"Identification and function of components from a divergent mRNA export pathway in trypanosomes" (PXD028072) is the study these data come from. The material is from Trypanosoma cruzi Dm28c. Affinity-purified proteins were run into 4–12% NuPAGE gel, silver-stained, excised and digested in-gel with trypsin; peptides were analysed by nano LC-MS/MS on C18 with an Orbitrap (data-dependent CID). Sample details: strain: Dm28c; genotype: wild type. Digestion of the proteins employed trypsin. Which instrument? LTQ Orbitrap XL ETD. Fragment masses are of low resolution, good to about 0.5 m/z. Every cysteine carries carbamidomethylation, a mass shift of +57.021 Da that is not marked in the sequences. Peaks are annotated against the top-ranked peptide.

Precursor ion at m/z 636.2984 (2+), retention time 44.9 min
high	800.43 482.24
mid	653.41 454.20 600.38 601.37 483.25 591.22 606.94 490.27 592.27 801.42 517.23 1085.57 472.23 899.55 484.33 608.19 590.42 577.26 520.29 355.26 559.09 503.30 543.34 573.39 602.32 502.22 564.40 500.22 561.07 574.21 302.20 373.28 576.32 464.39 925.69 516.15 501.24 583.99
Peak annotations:
- 490.27: y4
- 653.41: y5 +Y
- 800.43: y6 +F
- 899.55: y7 +V
- 1085.57: y9 +DA
- 543.34: y9 2+
- 302.20: b3 +SVD
- 373.28: b4 +A
- 472.23: b5 +V
- 355.26: b4-H2O
- 454.20: b5-H2O
- 801.42: y6 M+1
Peptide: SVDAVFYDAER (confidence 0.99)
Calculated mass: 1270.5830 Da | Matched intensity: 40% | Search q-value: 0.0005 | Protein match: Pyruvate kinase (TCDM_00417, V5C1M1) | Taxon: Trypanosoma cruzi | Measured neutral mass: 1270.582 Da